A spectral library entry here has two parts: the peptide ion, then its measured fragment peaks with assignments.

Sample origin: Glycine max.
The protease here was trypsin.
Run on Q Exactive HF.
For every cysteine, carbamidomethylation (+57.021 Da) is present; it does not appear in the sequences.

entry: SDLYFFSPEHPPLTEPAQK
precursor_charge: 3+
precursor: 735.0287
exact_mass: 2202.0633
mass: [157.061, 169.097, 175.071, 201.124, 203.066, 227.102, 249.160, 257.160, 258.144, 267.110, 267.149, 270.145, 275.171, 277.154, 283.144, 288.154, 295.144, 297.156, 311.139, 316.150, 336.166, 364.161, 423.198, 433.209, 443.261, 451.192, 479.212, 538.287, 570.266, 598.263, 672.353, 717.331, 745.332, 883.491, 963.523, 980.540, 1021.530, 1117.593, 1282.606, 1343.689]
int: [14, 8, 11, 9, 31, 7, 21, 11, 21, 8, 12, 8, 11, 13, 22, 8, 8, 15, 16, 62, 8, 19, 8, 7, 57, 13, 9, 20, 9, 12, 7, 9, 9, 17, 7, 100, 8, 9, 8, 8]
ann: [null, "PA internal", "a2", null, "b2", "PE internal", "LY-CO internal", "y2-H2O", "y2-NH3", "EH internal", "FF-CO internal", null, "y2", "LY internal", "YF-CO internal", "a3", "FF internal", "PAQ internal", "YF internal", "b3", null, "PEH internal", null, null, "y4", "SPEH internal", "b4", "PPLTE internal", null, null, "y12^2", null, null, "y8", "y9-NH3", "y9", null, "y10", null, "y12"]
Confidence: 99%

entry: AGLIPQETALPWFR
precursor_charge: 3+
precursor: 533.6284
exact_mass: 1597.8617
mass: [115.087, 120.081, 125.071, 129.065, 129.102, 130.065, 136.075, 147.112, 149.044, 159.091, 167.055, 175.119, 197.128, 198.123, 199.181, 221.084, 225.043, 226.119, 227.176, 239.095, 242.150, 256.144, 284.141, 299.061, 303.165, 305.162, 322.187, 327.239, 355.161, 355.233, 438.198, 456.209, 508.267, 527.248, 588.297, 605.319, 718.407, 789.446, 890.484, 1019.533]
int: [13, 21, 5, 7, 11, 26, 8, 6, 7, 7, 19, 24, 11, 9, 10, 13, 30, 35, 6, 51, 47, 9, 12, 19, 5, 6, 18, 13, 28, 7, 17, 8, 19, 8, 12, 100, 12, 12, 10, 11]
ann: [null, "imm(F)", null, "b2", null, null, null, null, null, "imm(W)", null, "y1", null, "PQ-CO internal", "LI-CO internal", null, null, "PQ internal", "LI internal", null, "b3", "PW-CO internal", "PW internal", null, "y4^2", "y2-NH3", "y2", "a4", "PQE internal", "b4", null, "PQET internal", "y3", "PQETA internal", "y4-NH3", "y4", "y5", "y6", "y7", "y8"]
Confidence: 99%

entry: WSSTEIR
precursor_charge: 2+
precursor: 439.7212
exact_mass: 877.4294
mass: [70.066, 72.081, 74.061, 84.045, 84.081, 86.097, 101.071, 102.055, 120.081, 129.065, 129.102, 130.065, 132.081, 136.075, 147.113, 156.080, 158.093, 159.091, 160.076, 169.133, 170.060, 173.129, 175.118, 183.092, 201.123, 203.102, 217.137, 228.112, 229.096, 257.091, 260.196, 271.176, 288.202, 326.112, 376.150, 417.245, 473.246, 518.294, 605.323, 692.354]
int: [12, 9, 10, 4, 9, 45, 11, 4, 9, 7, 8, 45, 29, 5, 6, 6, 7, 100, 5, 6, 48, 4, 28, 5, 4, 5, 4, 4, 13, 12, 4, 7, 40, 5, 6, 5, 9, 15, 27, 37]
ann: [null, null, "imm(T)", "imm(E-H2O)", null, "imm(L/I)", null, "imm(E)", null, null, null, null, null, null, null, null, "y1-NH3", "imm(W)", null, null, null, null, "y1", null, null, null, null, null, null, null, null, "y2-NH3", "y2", null, null, "y3", null, "y4", "y5", "y6"]
Confidence: 99%

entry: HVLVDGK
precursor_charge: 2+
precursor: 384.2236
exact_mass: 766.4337
mass: [56.050, 60.045, 70.066, 72.081, 74.061, 84.081, 86.097, 88.040, 101.108, 104.053, 106.049, 110.071, 120.081, 129.102, 130.086, 138.066, 141.102, 147.113, 164.118, 175.119, 185.164, 186.123, 187.107, 192.113, 204.134, 209.139, 213.160, 231.112, 237.134, 244.165, 289.162, 301.150, 319.160, 332.207, 350.218, 418.227, 449.286, 531.314, 629.371, 630.378]
int: [5, 3, 8, 11, 6, 46, 24, 4, 4, 7, 5, 100, 6, 45, 17, 7, 3, 15, 8, 7, 9, 10, 5, 3, 48, 56, 9, 3, 39, 5, 4, 3, 18, 12, 6, 5, 3, 8, 4, 6]
ann: [null, null, null, "imm(V)", null, "imm(K-NH3)", "imm(L/I)", "imm(D)", "imm(K)", null, null, "imm(H)", null, "y1-H2O", "y1-NH3", null, null, "y1", null, null, "VL-CO internal", "y2-H2O", "y2-NH3", null, "y2", "a2", "VL internal", null, "b2", null, null, "y3-H2O", "y3", "b3-H2O", "b3", "y4", "b4", "y5", null, "y6"]
Confidence: 99%

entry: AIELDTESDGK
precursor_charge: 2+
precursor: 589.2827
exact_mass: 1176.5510
mass: [84.045, 84.082, 86.097, 88.040, 101.072, 102.055, 110.072, 129.102, 130.087, 133.061, 136.076, 143.118, 147.113, 157.134, 175.119, 185.129, 197.129, 204.134, 215.139, 217.082, 225.123, 243.134, 271.177, 273.135, 301.130, 314.171, 319.162, 340.150, 406.194, 414.213, 423.187, 441.197, 535.236, 571.295, 636.283, 740.337, 751.310, 864.394, 975.422, 993.437]
int: [4, 8, 58, 4, 3, 7, 5, 9, 3, 3, 8, 5, 6, 100, 12, 37, 6, 14, 9, 4, 5, 5, 3, 5, 4, 9, 7, 3, 17, 3, 3, 3, 7, 3, 12, 3, 15, 14, 6, 16]
ann: ["imm(E-H2O)", "imm(K-NH3)", "imm(L/I)", "imm(D)", null, "imm(E)", null, "y1-H2O", "y1-NH3", null, null, null, "y1", "a2", null, "b2", null, "y2", "IE-CO internal", "DT internal", "IE-H2O internal", "IE internal", null, null, null, "b3", "y3", null, "y4", null, null, null, "y5", null, "y6", null, "y7", "y8", "y9-H2O", "y9"]
Confidence: 99%